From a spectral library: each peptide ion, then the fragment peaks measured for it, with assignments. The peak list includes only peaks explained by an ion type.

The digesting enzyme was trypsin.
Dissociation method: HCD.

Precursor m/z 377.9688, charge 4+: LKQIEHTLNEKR
(101.072 10) <immonium Q>
(102.056 13) <immonium E>
(110.072 93) <immonium H>
(175.119 79) <y1>
(187.144 31) <internal TL-CO>
(197.129 42) <internal TL-H2O>
(215.139 13) <internal TL>
(221.104 16) <internal HT-H2O>
(239.115 12) <internal HT>
(249.098 13) <internal EH-H2O>
(267.109 23) <internal EH>
(286.189 8) <y2-NH3>
(303.214 81) <y2>
(330.196 10) <y5^2+>
(370.247 10) <b3>
(380.720 14) <y6^2+>
(414.247 15) <y3-H2O>
(417.227 11) <b7-NH3^2+>
(432.257 33) <y3>
(440.244 41) <y7-H2O^2+>
(449.249 40) <y7^2+>
(465.929 11) <y11^3+>
(504.765 20) <y8-H2O^2+>
(513.771 6) <y8^2+>
(529.273 22) <y4-NH3>
(546.300 100) <y4>
(570.313 9) <y9^2+>
(625.337 15) <y10-H2O^2+>
(625.830 16) <y10-NH3^2+>
(642.358 11) <y5-NH3>
(659.385 52) <y5>
(742.423 9) <y6-H2O>
(743.408 6) <y6-NH3>
(760.431 76) <y6>
(897.492 16) <y7>
(1026.532 11) <y8>
Assignment confidence: firm

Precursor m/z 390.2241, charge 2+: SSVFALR
(112.087 3) <immonium R-NH3>
(120.081 42) <immonium F>
(147.077 16) <a2>
(158.093 14) <y1-NH3>
(175.072 14) <b2>
(175.119 68) <y1>
(219.113 6) <internal FA>
(256.130 11) <b3-H2O>
(271.177 11) <y2-NH3>
(288.203 8) <y2>
(318.181 2) <internal VFA>
(342.215 5) <y3-NH3>
(359.241 31) <y3>
(489.284 6) <y4-NH3>
(506.309 100) <y4>
(605.378 35) <y5>
(692.407 5) <y6>
Assignment confidence: firm

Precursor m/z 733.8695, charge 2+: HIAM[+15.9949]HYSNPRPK
(110.072 38) <immonium H>
(129.102 6) <y1-H2O>
(223.156 100) <a2>
(251.151 45) <b2>
(304.177 10) <b3-H2O>
(322.188 19) <b3>
(497.320 11) <y4>
(499.763 7) <y8^2+>
(611.365 6) <y5>
(698.393 9) <y6>
(701.868 35) <precursor-CH4SO^2+>
(702.373 44) <precursor-CH4SO^2+ isotope>
(861.457 10) <y7>
(998.520 26) <y8>
(1081.553 19) <y9-CH4SO>
(1152.589 57) <y10-CH4SO>
(1216.586 30) <y10>
Assignment confidence: firm

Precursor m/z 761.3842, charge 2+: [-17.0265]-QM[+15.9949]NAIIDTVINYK
(129.103 14) <y1-H2O>
(136.076 14) <immonium Y>
(147.113 9) <y1>
(158.092 8) <internal NA-CO>
(173.129 5) <internal TV-CO>
(186.088 4) <internal NA>
(195.076 5) <b2-CH4SO>
(199.181 10) <internal II-CO>
(201.124 8) <internal TV>
(227.175 5) <internal II>
(228.135 7) <internal IN>
(259.075 20) <b2>
(298.140 5) <internal DTV-H2O>
(299.171 4) <internal NAI>
(309.119 5) <b3-CH4SO>
(310.176 12) <y2>
(316.151 6) <internal DTV>
(330.166 5) <internal IDT>
(345.123 8) <a3>
(373.118 100) <b3>
(380.157 4) <b4-CH4SO>
(407.193 7) <y3-NH3>
(416.160 25) <a4>
(424.219 27) <y3>
(429.234 9) <internal IDTV>
(444.155 91) <b4>
(520.277 4) <y4-NH3>
(529.243 5) <a5>
(537.305 18) <y4>
(557.239 12) <b5>
(636.372 4) <y5>
(737.421 14) <y6>
(852.448 18) <y7>
(948.505 4) <y8-NH3>
(965.531 37) <y8>
(1078.617 14) <y9>
Assignment confidence: firm